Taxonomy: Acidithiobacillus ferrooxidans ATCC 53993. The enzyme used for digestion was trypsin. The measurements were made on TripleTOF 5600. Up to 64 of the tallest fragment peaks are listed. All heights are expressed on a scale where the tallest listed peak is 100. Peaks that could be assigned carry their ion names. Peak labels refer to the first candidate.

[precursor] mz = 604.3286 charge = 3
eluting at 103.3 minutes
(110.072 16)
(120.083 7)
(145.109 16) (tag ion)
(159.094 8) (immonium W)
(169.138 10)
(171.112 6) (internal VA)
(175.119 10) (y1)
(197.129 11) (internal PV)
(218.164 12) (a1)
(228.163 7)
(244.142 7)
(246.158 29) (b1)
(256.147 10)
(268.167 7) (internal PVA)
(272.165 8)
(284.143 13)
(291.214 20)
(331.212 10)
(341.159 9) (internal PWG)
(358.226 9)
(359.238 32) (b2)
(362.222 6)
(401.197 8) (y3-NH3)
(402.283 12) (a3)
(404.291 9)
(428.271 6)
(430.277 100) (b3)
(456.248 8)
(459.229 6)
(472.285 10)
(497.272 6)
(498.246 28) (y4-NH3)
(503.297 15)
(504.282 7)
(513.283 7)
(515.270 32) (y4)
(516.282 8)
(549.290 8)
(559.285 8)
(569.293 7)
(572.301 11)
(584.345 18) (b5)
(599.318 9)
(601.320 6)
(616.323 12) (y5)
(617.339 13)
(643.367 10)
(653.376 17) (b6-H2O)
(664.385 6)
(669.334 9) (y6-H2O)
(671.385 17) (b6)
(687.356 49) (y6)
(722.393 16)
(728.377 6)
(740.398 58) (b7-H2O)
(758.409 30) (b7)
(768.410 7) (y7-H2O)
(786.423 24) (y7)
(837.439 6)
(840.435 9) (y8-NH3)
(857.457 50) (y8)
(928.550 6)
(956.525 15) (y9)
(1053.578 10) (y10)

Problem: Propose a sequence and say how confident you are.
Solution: (itraq4)-TIAPGSSPVAVATPWGR
P(correct): 0.99
Competing matches: n/a

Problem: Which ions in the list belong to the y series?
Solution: y1, y4, y5, y6, y7, y8, y9 and y10.

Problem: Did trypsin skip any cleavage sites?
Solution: There are none.